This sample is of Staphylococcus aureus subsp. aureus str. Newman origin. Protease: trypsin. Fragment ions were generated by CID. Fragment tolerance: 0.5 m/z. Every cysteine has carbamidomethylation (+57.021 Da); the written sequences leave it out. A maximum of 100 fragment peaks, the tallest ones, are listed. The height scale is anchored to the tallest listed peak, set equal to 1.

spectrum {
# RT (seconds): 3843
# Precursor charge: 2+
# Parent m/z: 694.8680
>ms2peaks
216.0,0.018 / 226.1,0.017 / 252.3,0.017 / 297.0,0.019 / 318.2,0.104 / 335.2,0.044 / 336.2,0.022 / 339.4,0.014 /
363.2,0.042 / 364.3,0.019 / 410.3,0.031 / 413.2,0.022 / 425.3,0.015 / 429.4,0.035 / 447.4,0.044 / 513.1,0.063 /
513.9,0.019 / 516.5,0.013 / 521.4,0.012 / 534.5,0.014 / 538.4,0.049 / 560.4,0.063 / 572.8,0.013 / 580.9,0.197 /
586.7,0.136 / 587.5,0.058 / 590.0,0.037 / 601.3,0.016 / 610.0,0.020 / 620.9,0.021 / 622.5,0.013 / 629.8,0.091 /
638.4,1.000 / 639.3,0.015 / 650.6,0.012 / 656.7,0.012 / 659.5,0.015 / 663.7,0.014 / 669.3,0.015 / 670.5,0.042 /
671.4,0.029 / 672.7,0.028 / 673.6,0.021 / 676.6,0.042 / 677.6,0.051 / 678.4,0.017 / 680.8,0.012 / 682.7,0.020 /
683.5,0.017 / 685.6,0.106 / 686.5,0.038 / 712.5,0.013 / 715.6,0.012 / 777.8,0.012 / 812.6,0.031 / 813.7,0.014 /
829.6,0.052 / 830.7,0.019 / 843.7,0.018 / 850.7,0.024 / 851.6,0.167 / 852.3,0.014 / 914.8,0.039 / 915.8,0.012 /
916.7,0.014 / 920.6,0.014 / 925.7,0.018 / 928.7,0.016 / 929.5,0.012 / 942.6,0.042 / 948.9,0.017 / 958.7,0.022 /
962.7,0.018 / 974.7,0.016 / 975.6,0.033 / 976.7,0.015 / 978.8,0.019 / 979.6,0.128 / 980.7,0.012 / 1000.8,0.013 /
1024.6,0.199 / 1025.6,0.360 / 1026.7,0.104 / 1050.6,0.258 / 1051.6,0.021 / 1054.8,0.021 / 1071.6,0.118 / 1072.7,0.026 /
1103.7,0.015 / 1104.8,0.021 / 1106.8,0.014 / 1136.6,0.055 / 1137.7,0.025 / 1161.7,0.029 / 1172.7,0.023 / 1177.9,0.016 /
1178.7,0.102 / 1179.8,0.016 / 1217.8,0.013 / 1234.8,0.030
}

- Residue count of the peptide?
  Peptide length = 11 residues.

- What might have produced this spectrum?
  LPQAQYQIEYK(+8)
Conf.: almost certain, 99%

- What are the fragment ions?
  318.2	y2
410.3	b4
429.4	y3-H2O
447.4	y3
538.4	b5
560.4	y4
580.9	y9-H2O²⁺
590.0	y9²⁺
638.4	y10²⁺
670.5	y5-H2O
685.6	precursor-H2O²⁺
812.6	b7-NH3
813.7	b7-NH3 isotope
829.6	b7
830.7	b7 isotope
851.6	y6
942.6	b8
979.6	y7
980.7	y7 isotope
1050.6	y8
1051.6	y8 isotope
1071.6	b9
1072.7	b9 isotope
1161.7	y9-NH3
1178.7	y9
1179.8	y9 isotope
1234.8	b10

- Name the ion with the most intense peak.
  m/z 638.4 is due to y10²⁺, that is, the last 10 residues (PQAQYQIEYK), charge 2+.

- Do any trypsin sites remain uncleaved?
  None present.